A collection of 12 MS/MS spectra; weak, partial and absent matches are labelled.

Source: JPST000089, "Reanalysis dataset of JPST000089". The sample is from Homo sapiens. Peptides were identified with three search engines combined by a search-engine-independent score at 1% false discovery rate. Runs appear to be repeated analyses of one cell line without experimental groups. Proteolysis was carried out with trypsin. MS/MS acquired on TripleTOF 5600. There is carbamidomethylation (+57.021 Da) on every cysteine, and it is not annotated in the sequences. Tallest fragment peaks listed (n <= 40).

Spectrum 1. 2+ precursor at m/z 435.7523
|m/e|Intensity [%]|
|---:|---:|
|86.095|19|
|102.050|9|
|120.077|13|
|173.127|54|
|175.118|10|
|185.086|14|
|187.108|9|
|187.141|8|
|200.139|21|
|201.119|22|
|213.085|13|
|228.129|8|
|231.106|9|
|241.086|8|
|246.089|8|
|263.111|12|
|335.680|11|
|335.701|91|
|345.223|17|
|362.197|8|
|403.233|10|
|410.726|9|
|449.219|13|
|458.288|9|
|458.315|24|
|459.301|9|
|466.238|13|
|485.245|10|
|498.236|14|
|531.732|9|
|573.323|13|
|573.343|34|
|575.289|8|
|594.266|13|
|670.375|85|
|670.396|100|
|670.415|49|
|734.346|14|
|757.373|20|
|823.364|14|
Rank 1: SLPDLGLR
Reliability: probable
Peak labels: 670.396 (y6) | 335.701 (y6^2) | 173.127 (a2) | 573.343 (y5) | 458.315 (y4) | 86.095 (Imm-L/I) | 345.223 (y3) | 175.118 (y1)

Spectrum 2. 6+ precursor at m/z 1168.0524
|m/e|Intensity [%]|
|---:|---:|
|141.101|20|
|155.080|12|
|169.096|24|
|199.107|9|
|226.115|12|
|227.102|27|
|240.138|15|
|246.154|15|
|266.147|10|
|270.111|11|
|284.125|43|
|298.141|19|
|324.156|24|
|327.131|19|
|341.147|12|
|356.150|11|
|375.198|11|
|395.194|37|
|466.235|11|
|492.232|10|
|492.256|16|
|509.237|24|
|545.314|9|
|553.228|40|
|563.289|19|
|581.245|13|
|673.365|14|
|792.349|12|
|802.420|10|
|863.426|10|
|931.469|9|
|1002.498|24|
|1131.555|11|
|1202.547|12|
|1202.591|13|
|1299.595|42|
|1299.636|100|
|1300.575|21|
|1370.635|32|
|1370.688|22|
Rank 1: unassigned

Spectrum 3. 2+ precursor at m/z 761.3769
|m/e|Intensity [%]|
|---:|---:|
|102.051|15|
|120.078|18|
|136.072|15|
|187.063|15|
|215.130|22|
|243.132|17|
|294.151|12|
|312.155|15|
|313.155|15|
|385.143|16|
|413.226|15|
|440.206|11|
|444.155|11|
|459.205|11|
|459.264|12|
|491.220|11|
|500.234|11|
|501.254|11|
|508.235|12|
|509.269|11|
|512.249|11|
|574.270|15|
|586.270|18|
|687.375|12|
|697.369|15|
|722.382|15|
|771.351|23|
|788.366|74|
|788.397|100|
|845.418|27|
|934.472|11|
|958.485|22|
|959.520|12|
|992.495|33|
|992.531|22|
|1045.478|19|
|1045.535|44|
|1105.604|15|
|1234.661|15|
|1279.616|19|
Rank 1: ELSFSGIPCEGGLR
Reliability: possible
Peak labels: 788.366 (y7) | 771.351 (y7-NH3) | 958.485 (y9) | 1279.616 (y12) | 120.078 (Imm-F) | 243.132 (b2) | 312.155 (b3-H2O) | 444.155 (internal PCEG)

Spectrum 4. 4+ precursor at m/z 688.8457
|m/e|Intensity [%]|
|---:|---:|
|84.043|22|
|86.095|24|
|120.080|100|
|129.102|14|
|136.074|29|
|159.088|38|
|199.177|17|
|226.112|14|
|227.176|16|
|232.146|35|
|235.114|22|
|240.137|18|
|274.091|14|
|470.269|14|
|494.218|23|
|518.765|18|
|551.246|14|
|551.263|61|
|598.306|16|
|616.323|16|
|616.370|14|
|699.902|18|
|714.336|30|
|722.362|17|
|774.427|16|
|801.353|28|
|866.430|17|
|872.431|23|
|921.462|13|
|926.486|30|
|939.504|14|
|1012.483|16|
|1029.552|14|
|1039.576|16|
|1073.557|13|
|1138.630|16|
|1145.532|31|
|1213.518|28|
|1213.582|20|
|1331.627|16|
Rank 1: none found

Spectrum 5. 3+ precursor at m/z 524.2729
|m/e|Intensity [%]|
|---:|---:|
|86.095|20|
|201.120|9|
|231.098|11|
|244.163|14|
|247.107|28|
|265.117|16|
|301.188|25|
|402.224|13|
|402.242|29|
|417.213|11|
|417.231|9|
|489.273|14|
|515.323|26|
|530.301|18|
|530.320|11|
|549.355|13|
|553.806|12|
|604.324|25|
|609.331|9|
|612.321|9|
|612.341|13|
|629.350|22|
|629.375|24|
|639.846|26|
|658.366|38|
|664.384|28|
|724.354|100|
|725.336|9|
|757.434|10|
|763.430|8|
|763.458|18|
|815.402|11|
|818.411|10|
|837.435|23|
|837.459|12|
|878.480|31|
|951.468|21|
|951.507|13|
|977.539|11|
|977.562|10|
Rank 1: unassigned

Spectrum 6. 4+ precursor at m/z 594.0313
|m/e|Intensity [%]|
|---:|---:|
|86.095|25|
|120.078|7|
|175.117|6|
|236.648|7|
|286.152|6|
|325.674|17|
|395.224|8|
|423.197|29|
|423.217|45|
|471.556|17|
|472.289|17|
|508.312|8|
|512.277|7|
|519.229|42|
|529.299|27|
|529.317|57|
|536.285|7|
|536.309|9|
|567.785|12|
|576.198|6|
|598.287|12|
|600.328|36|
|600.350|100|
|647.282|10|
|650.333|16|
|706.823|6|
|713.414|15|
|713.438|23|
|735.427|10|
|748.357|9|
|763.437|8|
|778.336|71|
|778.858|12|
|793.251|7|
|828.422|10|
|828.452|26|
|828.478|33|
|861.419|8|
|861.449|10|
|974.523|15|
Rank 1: no confident match

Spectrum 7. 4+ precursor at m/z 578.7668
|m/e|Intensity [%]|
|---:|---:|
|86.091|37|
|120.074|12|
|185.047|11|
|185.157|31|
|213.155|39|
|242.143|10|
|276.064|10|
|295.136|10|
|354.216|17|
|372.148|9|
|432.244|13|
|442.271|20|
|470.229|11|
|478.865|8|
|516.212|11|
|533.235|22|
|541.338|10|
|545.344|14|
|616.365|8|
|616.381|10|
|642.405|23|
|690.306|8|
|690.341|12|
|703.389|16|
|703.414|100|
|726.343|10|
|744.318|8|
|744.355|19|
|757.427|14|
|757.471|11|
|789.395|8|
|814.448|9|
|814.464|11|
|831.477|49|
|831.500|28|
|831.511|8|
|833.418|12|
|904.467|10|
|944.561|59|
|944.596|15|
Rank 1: not identified

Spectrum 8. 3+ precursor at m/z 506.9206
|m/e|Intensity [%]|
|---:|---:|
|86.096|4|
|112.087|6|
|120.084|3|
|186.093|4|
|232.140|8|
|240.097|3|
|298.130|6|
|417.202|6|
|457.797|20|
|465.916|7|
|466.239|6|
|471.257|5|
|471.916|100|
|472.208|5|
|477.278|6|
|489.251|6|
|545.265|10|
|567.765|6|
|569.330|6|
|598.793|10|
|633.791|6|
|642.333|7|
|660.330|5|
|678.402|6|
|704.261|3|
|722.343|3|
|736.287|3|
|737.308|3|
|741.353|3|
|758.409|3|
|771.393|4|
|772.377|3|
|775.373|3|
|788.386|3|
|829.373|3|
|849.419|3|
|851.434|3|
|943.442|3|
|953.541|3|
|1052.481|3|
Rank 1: no peptide assigned

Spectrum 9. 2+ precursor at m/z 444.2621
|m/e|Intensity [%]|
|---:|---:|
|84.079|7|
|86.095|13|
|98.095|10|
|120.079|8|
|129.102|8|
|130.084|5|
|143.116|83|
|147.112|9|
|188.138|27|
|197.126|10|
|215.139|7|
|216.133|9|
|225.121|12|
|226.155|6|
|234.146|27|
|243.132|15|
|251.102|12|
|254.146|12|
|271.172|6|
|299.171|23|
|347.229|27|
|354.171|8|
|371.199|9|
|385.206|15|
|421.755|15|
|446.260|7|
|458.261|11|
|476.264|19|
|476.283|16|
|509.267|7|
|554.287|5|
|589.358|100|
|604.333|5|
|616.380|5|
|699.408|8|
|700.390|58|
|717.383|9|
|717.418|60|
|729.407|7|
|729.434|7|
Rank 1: GLQLELSK
Reliability: possible
Also possible: GQLLELSK (unlikely)
Peak labels (best match): 589.358 (y5) | 143.116 (a2) | 717.418 (y6) | 700.390 (y6-NH3) | 234.146 (y2) | 347.229 (y3) | 299.171 (b3) | 476.264 (y4) | 243.132 (internal LE) | 86.095 (Imm-L/I) | 458.261 (y4-H2O) | 147.112 (y1) | 216.133 (y2-H2O) | 699.408 (y6-H2O) | 129.102 (y1-H2O) | 84.079 (Imm-K-NH3) | 215.139 (internal LE-CO) | 271.172 (a3) | 130.084 (y1-NH3)

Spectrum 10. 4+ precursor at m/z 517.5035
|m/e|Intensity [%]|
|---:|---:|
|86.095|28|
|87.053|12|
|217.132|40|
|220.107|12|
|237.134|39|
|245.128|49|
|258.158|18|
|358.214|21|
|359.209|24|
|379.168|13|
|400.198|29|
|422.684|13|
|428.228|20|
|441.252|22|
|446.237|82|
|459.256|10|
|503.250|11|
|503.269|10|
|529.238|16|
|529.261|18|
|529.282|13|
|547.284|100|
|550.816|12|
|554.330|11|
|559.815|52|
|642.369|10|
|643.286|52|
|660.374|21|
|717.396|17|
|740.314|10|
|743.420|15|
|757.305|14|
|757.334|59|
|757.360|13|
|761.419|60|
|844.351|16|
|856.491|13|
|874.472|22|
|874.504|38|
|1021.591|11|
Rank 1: none found

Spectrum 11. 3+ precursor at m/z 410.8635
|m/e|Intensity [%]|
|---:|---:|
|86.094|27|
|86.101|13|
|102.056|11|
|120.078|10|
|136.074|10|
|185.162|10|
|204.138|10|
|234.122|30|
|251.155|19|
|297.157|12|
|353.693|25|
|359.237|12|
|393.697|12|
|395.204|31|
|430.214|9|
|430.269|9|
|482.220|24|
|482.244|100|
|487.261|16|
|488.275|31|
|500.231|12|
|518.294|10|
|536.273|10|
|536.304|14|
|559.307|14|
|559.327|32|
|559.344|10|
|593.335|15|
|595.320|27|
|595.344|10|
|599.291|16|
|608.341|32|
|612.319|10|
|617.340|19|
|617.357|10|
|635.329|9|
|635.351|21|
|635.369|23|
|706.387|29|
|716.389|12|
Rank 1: not identified

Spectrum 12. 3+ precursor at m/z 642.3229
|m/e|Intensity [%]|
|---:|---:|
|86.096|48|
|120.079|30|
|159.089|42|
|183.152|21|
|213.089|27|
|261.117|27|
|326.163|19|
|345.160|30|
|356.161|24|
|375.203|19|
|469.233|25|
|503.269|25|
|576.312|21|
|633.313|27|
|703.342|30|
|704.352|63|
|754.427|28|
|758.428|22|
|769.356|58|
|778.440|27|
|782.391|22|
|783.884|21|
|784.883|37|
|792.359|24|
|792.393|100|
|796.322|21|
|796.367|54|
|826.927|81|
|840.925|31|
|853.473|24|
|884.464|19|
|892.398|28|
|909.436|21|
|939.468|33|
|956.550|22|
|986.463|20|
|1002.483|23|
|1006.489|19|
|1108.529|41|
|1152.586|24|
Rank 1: no reliable match